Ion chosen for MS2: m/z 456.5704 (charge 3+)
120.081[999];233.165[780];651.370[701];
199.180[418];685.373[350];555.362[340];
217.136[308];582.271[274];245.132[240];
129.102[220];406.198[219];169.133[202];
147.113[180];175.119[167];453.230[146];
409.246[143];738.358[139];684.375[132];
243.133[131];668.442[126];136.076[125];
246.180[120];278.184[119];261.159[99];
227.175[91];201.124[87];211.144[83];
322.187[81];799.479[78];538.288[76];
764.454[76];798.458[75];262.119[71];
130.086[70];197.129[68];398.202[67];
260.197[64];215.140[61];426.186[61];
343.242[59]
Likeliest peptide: LNSTITGVEMFR
Confidence: probable
Calculated monoisotopic mass: 1366.6915 Da | Mass error: -1.5 ppm | Explained intensity: 24% | Protein match: Elongation factor Tu (tuf, A0A1H4J9K4)
Fragment matches: y1 +R at 175.119, y2 +F at 322.187, y3 +M at 453.230, y4 +E at 582.271, y6 +GV at 738.358, b4-H2O at 398.202, imm(F) at 120.081

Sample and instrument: The analysed material came from Maribacter sp. MAR_2009_72. The sample: strain: MAR_2009_72 (DSM 29384); material: cells; medium: HaHa_100V with 0.3 g/L casamino acids; treatment: galactose; dose: 2 g/L; time: harvest at OD600 0.25. Digested with trypsin. Precursors were fragmented using HCD; instrument: Q Exactive HF.